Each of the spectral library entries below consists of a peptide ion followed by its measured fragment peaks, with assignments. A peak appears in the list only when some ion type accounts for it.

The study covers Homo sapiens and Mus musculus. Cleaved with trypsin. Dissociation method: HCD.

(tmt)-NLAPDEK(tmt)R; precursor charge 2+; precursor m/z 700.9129
```text
{"mz": 1057.627, "int": 7} [y7+]
{"mz": 944.542, "int": 14} [y6+]
{"mz": 927.500, "int": 7} [y6-NH3+]
{"mz": 873.509, "int": 13} [y5+]
{"mz": 869.463, "int": 11} [b6+]
{"mz": 740.422, "int": 15} [b5+]
{"mz": 692.404, "int": 38} [precursor-NH3++]
{"mz": 661.421, "int": 27} [y3+]
{"mz": 644.398, "int": 9} [y3-NH3+]
{"mz": 532.380, "int": 17} [y2+]
{"mz": 528.338, "int": 32} [b3+]
{"mz": 457.299, "int": 33} [b2+]
{"mz": 429.305, "int": 15} [a2+]
{"mz": 344.214, "int": 33} [b1+]
{"mz": 316.218, "int": 10} [a1+]
{"mz": 230.170, "int": 100} [tag ion]
{"mz": 175.119, "int": 37} [y1+]
{"mz": 158.092, "int": 7} [y1-NH3+]
```
Chance of being right: 99%

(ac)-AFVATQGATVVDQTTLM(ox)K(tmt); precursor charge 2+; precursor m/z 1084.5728
```text
{"mz": 1380.753, "int": 10} [y10+]
{"mz": 1279.723, "int": 8} [y9+]
{"mz": 1215.714, "int": 13} [y9-CH4SO+]
{"mz": 1180.630, "int": 21} [y8+]
{"mz": 1116.643, "int": 40} [y8-CH4SO+]
{"mz": 1081.570, "int": 16} [y7+]
{"mz": 1017.568, "int": 25} [y7-CH4SO+]
{"mz": 966.545, "int": 11} [y6+]
{"mz": 902.550, "int": 24} [y6-CH4SO+]
{"mz": 737.448, "int": 8} [y4+]
{"mz": 717.351, "int": 18} [b7+]
{"mz": 642.328, "int": 6} [b6-H2O+]
{"mz": 572.399, "int": 14} [y3-CH4SO+]
{"mz": 532.275, "int": 16} [b5+]
{"mz": 523.311, "int": 14} [y2+]
{"mz": 514.266, "int": 17} [b5-H2O+]
{"mz": 459.312, "int": 23} [y2-CH4SO+]
{"mz": 431.228, "int": 52} [b4+]
{"mz": 376.275, "int": 45} [y1+]
{"mz": 360.191, "int": 85} [b3+]
{"mz": 358.171, "int": 11} [internal-ATQG]
{"mz": 332.197, "int": 17} [a3+]
{"mz": 287.134, "int": 10} [internal-TQG]
{"mz": 261.123, "int": 100} [b2+]
{"mz": 247.143, "int": 8} [internal-FV]
{"mz": 230.169, "int": 45} [tag ion]
{"mz": 230.113, "int": 8} [internal-TQ]
{"mz": 212.103, "int": 5} [internal-TQ-H2O]
{"mz": 120.080, "int": 37} [imm. F]
```
Chance of being right: 99%

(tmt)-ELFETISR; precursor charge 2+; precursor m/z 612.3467
```text
{"mz": 865.472, "int": 8} [y7+]
{"mz": 849.450, "int": 20} [b5+]
{"mz": 831.442, "int": 10} [b5-H2O+]
{"mz": 748.403, "int": 30} [b4+]
{"mz": 619.365, "int": 16} [b3+]
{"mz": 603.341, "int": 19} [precursor-H2O++]
{"mz": 476.282, "int": 14} [y4+]
{"mz": 472.296, "int": 15} [b2+]
{"mz": 359.214, "int": 16} [b1+]
{"mz": 331.217, "int": 7} [a1+]
{"mz": 245.124, "int": 13} [y2-NH3+]
{"mz": 230.169, "int": 100} [tag ion]
{"mz": 175.118, "int": 38} [y1+]
{"mz": 158.092, "int": 6} [y1-NH3+]
{"mz": 120.080, "int": 18} [imm. F]
```
Chance of being right: 98%